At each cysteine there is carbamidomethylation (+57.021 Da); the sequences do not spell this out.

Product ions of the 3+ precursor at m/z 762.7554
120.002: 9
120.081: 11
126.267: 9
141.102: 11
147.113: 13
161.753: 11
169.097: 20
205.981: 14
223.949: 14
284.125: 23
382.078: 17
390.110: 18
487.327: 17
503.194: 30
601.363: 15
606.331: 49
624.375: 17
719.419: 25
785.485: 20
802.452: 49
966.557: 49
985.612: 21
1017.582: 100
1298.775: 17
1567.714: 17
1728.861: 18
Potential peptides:
  GEPAPPPATLGPALGQLLTNMLK (0.90)
PTMs: none; Monoisotopic mass: 2285.2453 Da; Error: -0.4 ppm; Explained intensity: 52%; Cleavages seen: 8 of 22; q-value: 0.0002; Order not fixed by the main ion series: G1-P3, P5-G11, A13-L14, G15-L17, T19-L22
Peak identities:
141.102 → PA-CO internal
147.113 → y1
169.097 → PA internal
284.125 → b3
601.363 → y11^2
606.331 → y5
719.419 → y6
966.557 → y19^2
1017.582 → y9
1298.775 → y12

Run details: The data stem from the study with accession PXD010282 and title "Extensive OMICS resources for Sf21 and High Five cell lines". Species listed for the study: Spodoptera frugiperda and Trichoplusia ni. The sample: strain: High Five; material: cells; extract: tryptic peptides, high pH reversed-phase prefractionated; method: MaxQuant Andromeda peak list, HCD FTMS. Peptides were produced with trypsin as the protease. Multiply charged fragments may be listed at their singly charged m/z, since the data were charge-deconvoluted.